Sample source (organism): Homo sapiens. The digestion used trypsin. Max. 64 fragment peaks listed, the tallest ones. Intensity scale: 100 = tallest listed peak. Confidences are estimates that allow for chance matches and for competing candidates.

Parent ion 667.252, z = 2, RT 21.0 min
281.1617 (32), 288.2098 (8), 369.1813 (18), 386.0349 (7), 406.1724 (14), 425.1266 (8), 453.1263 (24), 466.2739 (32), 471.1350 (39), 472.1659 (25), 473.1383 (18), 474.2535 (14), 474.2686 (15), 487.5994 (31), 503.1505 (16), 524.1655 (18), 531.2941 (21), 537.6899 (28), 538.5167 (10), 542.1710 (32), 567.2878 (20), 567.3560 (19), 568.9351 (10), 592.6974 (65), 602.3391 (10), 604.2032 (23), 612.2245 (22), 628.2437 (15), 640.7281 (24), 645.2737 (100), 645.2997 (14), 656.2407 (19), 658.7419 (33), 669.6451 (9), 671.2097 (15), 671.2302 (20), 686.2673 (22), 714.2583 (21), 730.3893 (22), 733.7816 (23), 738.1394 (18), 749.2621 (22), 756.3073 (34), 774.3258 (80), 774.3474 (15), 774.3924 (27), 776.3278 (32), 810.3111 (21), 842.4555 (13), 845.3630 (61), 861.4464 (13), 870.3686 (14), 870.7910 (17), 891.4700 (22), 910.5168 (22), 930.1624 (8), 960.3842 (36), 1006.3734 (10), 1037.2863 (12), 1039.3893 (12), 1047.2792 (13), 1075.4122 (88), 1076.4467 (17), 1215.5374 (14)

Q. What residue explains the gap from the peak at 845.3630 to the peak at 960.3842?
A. Here the gap is 115.0212, a match for aspartate (D) with its residue mass of 115.0269.

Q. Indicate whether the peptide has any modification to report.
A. Yes, the peptide is modified: phosphorylation on Y8.

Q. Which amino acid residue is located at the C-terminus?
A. L/I = leucine or isoleucine.

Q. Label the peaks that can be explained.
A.
  645.2737 y4
  774.3258 y5 +E
  845.3630 y6 +A
  960.3842 y7 +D
  1075.4122 y8 +D
  628.2437 y4-NH3
  756.3073 y5-H2O
  471.1350 b4-H2O
  542.1710 b5-H2O
  671.2097 b6-H2O
  592.6974 b9-H2O++
  658.7419 precursor-NH3++

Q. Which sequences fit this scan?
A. EEDDAENY[Phospho]RL (prob. 0.99)

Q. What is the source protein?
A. Dimethyladenosine transferase 1, mitochondrial (TFB1M, Q8WVM0), residues 337 to 346.

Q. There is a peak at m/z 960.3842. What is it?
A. mz=960.3842; ion=y7; description=the last 7 residues (DAENYRL), charge 1+

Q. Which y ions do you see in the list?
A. y4, y5, y6, y7 and y8.